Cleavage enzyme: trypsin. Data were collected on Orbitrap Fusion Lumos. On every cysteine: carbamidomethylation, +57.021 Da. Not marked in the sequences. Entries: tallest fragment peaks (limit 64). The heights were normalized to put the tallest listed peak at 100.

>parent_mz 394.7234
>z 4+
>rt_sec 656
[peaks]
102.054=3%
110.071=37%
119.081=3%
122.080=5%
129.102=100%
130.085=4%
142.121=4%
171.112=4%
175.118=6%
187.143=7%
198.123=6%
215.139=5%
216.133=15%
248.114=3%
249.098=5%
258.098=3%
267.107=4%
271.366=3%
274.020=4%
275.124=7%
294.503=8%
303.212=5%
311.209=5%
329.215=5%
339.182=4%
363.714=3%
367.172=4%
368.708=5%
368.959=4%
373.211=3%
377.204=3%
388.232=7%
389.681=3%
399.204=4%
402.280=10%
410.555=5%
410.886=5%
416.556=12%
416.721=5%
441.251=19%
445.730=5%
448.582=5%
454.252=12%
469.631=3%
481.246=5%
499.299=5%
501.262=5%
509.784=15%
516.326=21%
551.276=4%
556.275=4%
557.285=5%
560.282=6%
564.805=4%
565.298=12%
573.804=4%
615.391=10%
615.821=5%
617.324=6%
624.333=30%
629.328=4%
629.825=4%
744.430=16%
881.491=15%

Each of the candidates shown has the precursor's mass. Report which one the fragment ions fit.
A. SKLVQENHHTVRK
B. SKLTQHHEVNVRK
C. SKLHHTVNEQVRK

Answer B: SKLTQHHEVNVRK.

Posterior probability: 0.99
Interpreted peaks:
- imm. E, 102.054
- imm. H, 110.071
- y1-H2O, 129.102
- y1-NH3, 130.085
- int. LT-CO, 187.143
- b2-H2O, 198.123
- int. LT, 215.139
- b2, 216.133
- int. HE-H2O, 249.098
- int. HE, 267.107
- int. HH, 275.124
- y7+++, 294.503
- y2, 303.212
- b3-H2O, 311.209
- b3, 329.215
- y6-H2O++, 363.714
- int. TQH, 367.172
- y3, 402.280
- y10+++, 416.556
- b7++, 416.721
- y7++, 441.251
- y11+++, 454.252
- b8++, 481.246
- y4-NH3, 499.299
- y8-NH3++, 501.262
- y8++, 509.784
- y4, 516.326
- y9-H2O++, 564.805
- y9-NH3++, 565.298
- y9++, 573.804
- y5, 615.391
- y10-NH3++, 615.821
- y10++, 624.333
- y6, 744.430
- y7, 881.491